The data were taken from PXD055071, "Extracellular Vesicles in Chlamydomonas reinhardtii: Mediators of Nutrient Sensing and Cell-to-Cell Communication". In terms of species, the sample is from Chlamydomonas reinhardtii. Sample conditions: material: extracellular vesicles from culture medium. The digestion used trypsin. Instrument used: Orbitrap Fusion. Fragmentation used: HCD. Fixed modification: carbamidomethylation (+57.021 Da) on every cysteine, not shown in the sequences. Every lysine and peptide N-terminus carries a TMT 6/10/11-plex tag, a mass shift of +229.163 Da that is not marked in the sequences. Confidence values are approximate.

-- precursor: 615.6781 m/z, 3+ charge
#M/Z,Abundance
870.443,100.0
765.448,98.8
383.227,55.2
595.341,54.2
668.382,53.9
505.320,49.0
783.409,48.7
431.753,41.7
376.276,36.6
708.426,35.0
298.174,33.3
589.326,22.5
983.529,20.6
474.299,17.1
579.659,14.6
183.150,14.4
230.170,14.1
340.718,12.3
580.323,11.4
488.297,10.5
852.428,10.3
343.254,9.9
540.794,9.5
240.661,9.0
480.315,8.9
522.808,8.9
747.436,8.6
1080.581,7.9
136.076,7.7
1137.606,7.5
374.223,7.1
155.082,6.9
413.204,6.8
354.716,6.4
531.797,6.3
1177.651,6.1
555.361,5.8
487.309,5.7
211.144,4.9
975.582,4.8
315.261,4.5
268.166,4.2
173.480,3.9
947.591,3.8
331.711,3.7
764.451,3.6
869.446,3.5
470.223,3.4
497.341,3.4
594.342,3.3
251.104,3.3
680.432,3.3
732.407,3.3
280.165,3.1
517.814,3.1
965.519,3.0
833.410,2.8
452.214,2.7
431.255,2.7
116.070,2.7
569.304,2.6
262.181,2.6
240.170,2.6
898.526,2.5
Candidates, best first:
- IHDLGPLSDYEK (almost certain, 99%)
Modified residues: only the fixed ones
Mass error: +2.1 ppm
Intensity explained: 88%
Precursor neutral mass: 1844.012 Da
Fragment assignments:
136.076 → imm. Y
155.082 → int(GP)
183.150 → int(PL-CO)
211.144 → int(PL)
230.170 → whole tag
240.661 → b(2)++
268.166 → int(LGP)
298.174 → b(3)++
315.261 → a(1)
343.254 → b(1)
354.716 → b(4)++
374.223 → b(5)-H2O++
376.276 → y(1)
383.227 → b(5)++
413.204 → int(PLSD)
431.753 → b(6)++
480.315 → b(2)
487.309 → y(2)-H2O
488.297 → b(7)++
505.320 → y(2)
522.808 → b(8)-H2O++
540.794 → y(7)++
569.304 → y(8)++
580.323 → b(9)-H2O++
589.326 → b(9)++
595.341 → b(3)
668.382 → y(3)
680.432 → a(4)
708.426 → b(4)
747.436 → b(5)-H2O
765.448 → b(5)
783.409 → y(4)
852.428 → y(5)-H2O
870.443 → y(5)
947.591 → a(7)
965.519 → y(6)-H2O
975.582 → b(7)
983.529 → y(6)
1080.581 → y(7)
1137.606 → y(8)
1177.651 → b(9)